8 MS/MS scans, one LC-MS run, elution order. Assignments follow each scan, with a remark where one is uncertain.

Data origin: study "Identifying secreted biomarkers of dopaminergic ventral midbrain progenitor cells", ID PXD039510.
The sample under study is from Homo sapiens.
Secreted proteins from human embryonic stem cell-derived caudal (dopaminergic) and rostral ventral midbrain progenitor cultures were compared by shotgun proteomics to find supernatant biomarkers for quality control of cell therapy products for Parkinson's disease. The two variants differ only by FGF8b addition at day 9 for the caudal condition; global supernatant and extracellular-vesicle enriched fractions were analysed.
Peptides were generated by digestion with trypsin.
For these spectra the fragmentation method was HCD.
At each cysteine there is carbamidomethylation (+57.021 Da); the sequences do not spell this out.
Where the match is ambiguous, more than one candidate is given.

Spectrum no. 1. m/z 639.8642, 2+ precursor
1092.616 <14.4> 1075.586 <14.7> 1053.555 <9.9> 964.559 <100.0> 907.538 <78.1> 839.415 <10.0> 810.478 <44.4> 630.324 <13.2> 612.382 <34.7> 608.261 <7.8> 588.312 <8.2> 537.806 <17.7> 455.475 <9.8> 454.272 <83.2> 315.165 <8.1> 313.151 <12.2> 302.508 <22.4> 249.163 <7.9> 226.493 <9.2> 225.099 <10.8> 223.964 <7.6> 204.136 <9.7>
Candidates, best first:
- SVQGPPTPLVQR: 90%
Observed mass: 1277.714 Da
Fragment ions:
1092.616 <14.4>(y10) 1075.586 <14.7>(y10-NH3) 1053.555 <9.9>(unknown) 964.559 <100.0>(y9) 907.538 <78.1>(y8) 839.415 <10.0>(unknown) 810.478 <44.4>(y7) 630.324 <13.2>(unknown) 612.382 <34.7>(y5) 608.261 <7.8>(unknown) 588.312 <8.2>(unknown) 537.806 <17.7>(y10-H2O 2+) 455.475 <9.8>(unknown) 454.272 <83.2>(y8 2+) 315.165 <8.1>(b3) 313.151 <12.2>(unknown) 302.508 <22.4>(unknown) 249.163 <7.9>(unknown) 226.493 <9.2>(unknown) 225.099 <10.8>(unknown) 223.964 <7.6>(unknown) 204.136 <9.7>(unknown)

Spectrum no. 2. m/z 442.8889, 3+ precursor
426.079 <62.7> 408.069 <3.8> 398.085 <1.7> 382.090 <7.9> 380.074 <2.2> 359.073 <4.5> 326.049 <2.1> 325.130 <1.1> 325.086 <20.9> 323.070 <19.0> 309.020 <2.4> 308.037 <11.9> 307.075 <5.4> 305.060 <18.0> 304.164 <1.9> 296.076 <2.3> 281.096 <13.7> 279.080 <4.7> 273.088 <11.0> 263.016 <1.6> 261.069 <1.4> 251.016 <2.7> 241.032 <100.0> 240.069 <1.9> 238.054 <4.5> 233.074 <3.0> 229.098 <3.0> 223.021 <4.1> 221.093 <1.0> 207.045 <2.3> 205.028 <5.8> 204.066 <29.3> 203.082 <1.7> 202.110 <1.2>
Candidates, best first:
- DGIHLALGMDER: 60%
- another sequence or form: 40%
Observed mass: 1325.645 Da
Fragment ions:
426.079 <62.7>(unknown) 408.069 <3.8>(unknown) 398.085 <1.7>(unknown) 382.090 <7.9>(unknown) 380.074 <2.2>(unknown) 359.073 <4.5>(unknown) 326.049 <2.1>(unknown) 325.130 <1.1>(unknown) 325.086 <20.9>(unknown) 323.070 <19.0>(unknown) 309.020 <2.4>(unknown) 308.037 <11.9>(unknown) 307.075 <5.4>(unknown) 305.060 <18.0>(unknown) 304.164 <1.9>(y2) 296.076 <2.3>(unknown) 281.096 <13.7>(unknown) 279.080 <4.7>(unknown) 273.088 <11.0>(unknown) 263.016 <1.6>(unknown) 261.069 <1.4>(unknown) 251.016 <2.7>(unknown) 241.032 <100.0>(unknown) 240.069 <1.9>(unknown) 238.054 <4.5>(unknown) 233.074 <3.0>(unknown) 229.098 <3.0>(unknown) 223.021 <4.1>(unknown) 221.093 <1.0>(unknown) 207.045 <2.3>(unknown) 205.028 <5.8>(unknown) 204.066 <29.3>(unknown) 203.082 <1.7>(unknown) 202.110 <1.2>(unknown)

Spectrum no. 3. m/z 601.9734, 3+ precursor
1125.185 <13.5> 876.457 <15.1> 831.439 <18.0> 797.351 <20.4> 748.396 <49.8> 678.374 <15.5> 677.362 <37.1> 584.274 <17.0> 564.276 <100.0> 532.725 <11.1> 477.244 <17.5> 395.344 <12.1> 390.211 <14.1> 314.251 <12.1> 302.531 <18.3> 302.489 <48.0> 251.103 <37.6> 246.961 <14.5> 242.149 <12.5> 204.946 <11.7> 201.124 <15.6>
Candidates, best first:
- WGPGSSVGSLQALSSSQR: 90%
Observed mass: 1802.898 Da
Fragment ions:
1125.185 <13.5>(unknown) 876.457 <15.1>(y8) 831.439 <18.0>(unknown) 797.351 <20.4>(unknown) 748.396 <49.8>(y7) 678.374 <15.5>(unknown) 677.362 <37.1>(y6) 584.274 <17.0>(unknown) 564.276 <100.0>(y5) 532.725 <11.1>(unknown) 477.244 <17.5>(y4) 395.344 <12.1>(unknown) 390.211 <14.1>(y3) 314.251 <12.1>(unknown) 302.531 <18.3>(unknown) 302.489 <48.0>(unknown) 251.103 <37.6>(unknown) 246.961 <14.5>(unknown) 242.149 <12.5>(internal LQ) 204.946 <11.7>(unknown) 201.124 <15.6>(internal SL)

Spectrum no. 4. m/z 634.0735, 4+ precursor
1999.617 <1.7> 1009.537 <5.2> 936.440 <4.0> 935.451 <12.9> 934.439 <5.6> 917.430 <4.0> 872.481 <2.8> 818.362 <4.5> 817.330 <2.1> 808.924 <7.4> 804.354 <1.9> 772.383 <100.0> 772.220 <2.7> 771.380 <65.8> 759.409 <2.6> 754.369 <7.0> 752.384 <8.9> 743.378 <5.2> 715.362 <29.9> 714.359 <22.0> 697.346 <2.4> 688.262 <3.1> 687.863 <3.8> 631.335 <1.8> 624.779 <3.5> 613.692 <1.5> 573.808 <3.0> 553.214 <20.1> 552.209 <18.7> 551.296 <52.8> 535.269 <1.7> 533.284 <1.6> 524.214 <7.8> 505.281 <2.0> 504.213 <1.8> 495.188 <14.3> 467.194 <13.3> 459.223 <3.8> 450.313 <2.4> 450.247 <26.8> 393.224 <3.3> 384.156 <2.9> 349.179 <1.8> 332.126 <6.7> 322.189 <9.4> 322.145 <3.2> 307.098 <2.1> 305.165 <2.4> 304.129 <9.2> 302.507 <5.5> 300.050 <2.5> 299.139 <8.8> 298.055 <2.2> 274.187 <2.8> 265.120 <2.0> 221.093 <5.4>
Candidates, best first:
- LPGFSDSNVIEVEHHLQVEEVR: 90%
Observed mass: 2532.265 Da
Fragment ions:
1999.617 <1.7>(unknown) 1009.537 <5.2>(y8) 936.440 <4.0>(unknown) 935.451 <12.9>(unknown) 934.439 <5.6>(unknown) 917.430 <4.0>(b9) 872.481 <2.8>(y7) 818.362 <4.5>(b8) 817.330 <2.1>(unknown) 808.924 <7.4>(y13 2+) 804.354 <1.9>(unknown) 772.383 <100.0>(unknown) 772.220 <2.7>(unknown) 771.380 <65.8>(unknown) 759.409 <2.6>(y6) 754.369 <7.0>(b14-NH3 2+) 752.384 <8.9>(y12 2+) 743.378 <5.2>(y12-H2O 2+) 715.362 <29.9>(unknown) 714.359 <22.0>(unknown) 697.346 <2.4>(unknown) 688.262 <3.1>(unknown) 687.863 <3.8>(y11 2+) 631.335 <1.8>(y5) 624.779 <3.5>(unknown) 613.692 <1.5>(unknown) 573.808 <3.0>(y9 2+) 553.214 <20.1>(unknown) 552.209 <18.7>(unknown) 551.296 <52.8>(unknown) 535.269 <1.7>(unknown) 533.284 <1.6>(unknown) 524.214 <7.8>(unknown) 505.281 <2.0>(y8 2+) 504.213 <1.8>(unknown) 495.188 <14.3>(unknown) 467.194 <13.3>(unknown) 459.223 <3.8>(unknown) 450.313 <2.4>(unknown) 450.247 <26.8>(unknown) 393.224 <3.3>(unknown) 384.156 <2.9>(unknown) 349.179 <1.8>(unknown) 332.126 <6.7>(unknown) 322.189 <9.4>(unknown) 322.145 <3.2>(unknown) 307.098 <2.1>(unknown) 305.165 <2.4>(unknown) 304.129 <9.2>(unknown) 302.507 <5.5>(unknown) 300.050 <2.5>(unknown) 299.139 <8.8>(unknown) 298.055 <2.2>(unknown) 274.187 <2.8>(y2) 265.120 <2.0>(unknown) 221.093 <5.4>(unknown)

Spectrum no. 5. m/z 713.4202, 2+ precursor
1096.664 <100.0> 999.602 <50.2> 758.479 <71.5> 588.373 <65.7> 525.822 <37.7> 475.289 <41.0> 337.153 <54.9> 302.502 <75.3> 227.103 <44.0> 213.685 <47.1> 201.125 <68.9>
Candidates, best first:
- TVEPGALAVLSQLK: 90%
Observed mass: 1424.826 Da
Fragment ions:
1096.664 <100.0>(y11) 999.602 <50.2>(y10) 758.479 <71.5>(y7) 588.373 <65.7>(y5) 525.822 <37.7>(unknown) 475.289 <41.0>(y4) 337.153 <54.9>(unknown) 302.502 <75.3>(unknown) 227.103 <44.0>(internal EP) 213.685 <47.1>(unknown) 201.125 <68.9>(b2)

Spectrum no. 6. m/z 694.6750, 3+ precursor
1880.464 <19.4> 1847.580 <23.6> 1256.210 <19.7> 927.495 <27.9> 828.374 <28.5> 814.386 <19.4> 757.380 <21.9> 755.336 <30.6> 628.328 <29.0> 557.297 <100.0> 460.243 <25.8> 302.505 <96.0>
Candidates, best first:
- EGWDPAVLASEGLEAPPSEK: 90%
Observed mass: 2081.003 Da
Fragment ions:
1880.464 <19.4>(unknown) 1847.580 <23.6>(unknown) 1256.210 <19.7>(unknown) 927.495 <27.9>(y9) 828.374 <28.5>(unknown) 814.386 <19.4>(unknown) 757.380 <21.9>(y7) 755.336 <30.6>(b7) 628.328 <29.0>(y6) 557.297 <100.0>(y5) 460.243 <25.8>(y4) 302.505 <96.0>(unknown)

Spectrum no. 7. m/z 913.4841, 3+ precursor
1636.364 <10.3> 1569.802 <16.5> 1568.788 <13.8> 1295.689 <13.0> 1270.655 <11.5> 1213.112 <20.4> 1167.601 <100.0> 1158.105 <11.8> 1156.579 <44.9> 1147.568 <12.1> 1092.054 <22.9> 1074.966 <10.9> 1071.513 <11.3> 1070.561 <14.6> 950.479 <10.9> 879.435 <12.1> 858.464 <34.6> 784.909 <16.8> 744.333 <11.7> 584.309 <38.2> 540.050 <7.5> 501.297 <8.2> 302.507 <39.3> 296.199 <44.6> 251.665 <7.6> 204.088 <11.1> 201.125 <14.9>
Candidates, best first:
- VTLIEDDTALVSWKPPDGPETVVTR: 90%
Observed mass: 2737.430 Da
Fragment ions:
1636.364 <10.3>(unknown) 1569.802 <16.5>(y14 M+1) 1568.788 <13.8>(y14) 1295.689 <13.0>(y12) 1270.655 <11.5>(unknown) 1213.112 <20.4>(y22 2+) 1167.601 <100.0>(y11) 1158.105 <11.8>(unknown) 1156.579 <44.9>(y21 2+) 1147.568 <12.1>(y21-H2O 2+) 1092.054 <22.9>(y20 2+) 1074.966 <10.9>(unknown) 1071.513 <11.3>(unknown) 1070.561 <14.6>(y10) 950.479 <10.9>(unknown) 879.435 <12.1>(unknown) 858.464 <34.6>(y8) 784.909 <16.8>(y14 2+) 744.333 <11.7>(unknown) 584.309 <38.2>(y11 2+) 540.050 <7.5>(unknown) 501.297 <8.2>(unknown) 302.507 <39.3>(unknown) 296.199 <44.6>(b3-H2O) 251.665 <7.6>(unknown) 204.088 <11.1>(unknown) 201.125 <14.9>(b2)

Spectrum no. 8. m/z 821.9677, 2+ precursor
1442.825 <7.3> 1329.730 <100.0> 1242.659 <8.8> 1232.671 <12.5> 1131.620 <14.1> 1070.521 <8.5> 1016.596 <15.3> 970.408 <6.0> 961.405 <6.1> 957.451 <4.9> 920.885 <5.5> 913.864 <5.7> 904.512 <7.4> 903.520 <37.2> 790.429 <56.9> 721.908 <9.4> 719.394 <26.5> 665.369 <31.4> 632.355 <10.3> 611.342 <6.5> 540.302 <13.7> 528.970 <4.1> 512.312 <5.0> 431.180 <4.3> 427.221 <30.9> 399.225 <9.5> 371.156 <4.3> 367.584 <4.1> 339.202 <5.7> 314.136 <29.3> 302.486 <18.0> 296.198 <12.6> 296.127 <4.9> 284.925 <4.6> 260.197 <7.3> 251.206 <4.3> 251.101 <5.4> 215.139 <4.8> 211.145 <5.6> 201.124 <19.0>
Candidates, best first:
- VTIPTDLIASSGDIIK: 99%
Observed mass: 1641.921 Da
Fragment ions:
1442.825 <7.3>(y14) 1329.730 <100.0>(y13) 1242.659 <8.8>(unknown) 1232.671 <12.5>(y12) 1131.620 <14.1>(y11) 1070.521 <8.5>(unknown) 1016.596 <15.3>(y10) 970.408 <6.0>(unknown) 961.405 <6.1>(unknown) 957.451 <4.9>(unknown) 920.885 <5.5>(unknown) 913.864 <5.7>(unknown) 904.512 <7.4>(unknown) 903.520 <37.2>(y9) 790.429 <56.9>(y8) 721.908 <9.4>(y14 2+) 719.394 <26.5>(y7) 665.369 <31.4>(y13 2+) 632.355 <10.3>(y6) 611.342 <6.5>(internal PTDLIA) 540.302 <13.7>(internal PTDLI) 528.970 <4.1>(unknown) 512.312 <5.0>(b5) 431.180 <4.3>(unknown) 427.221 <30.9>(internal IPTD) 399.225 <9.5>(internal GDII) 371.156 <4.3>(unknown) 367.584 <4.1>(unknown) 339.202 <5.7>(unknown) 314.136 <29.3>(internal PTD) 302.486 <18.0>(unknown) 296.198 <12.6>(b3-H2O) 296.127 <4.9>(internal PTD-H2O) 284.925 <4.6>(unknown) 260.197 <7.3>(y2) 251.206 <4.3>(unknown) 251.101 <5.4>(unknown) 215.139 <4.8>(internal TI) 211.145 <5.6>(internal IP) 201.124 <19.0>(b2)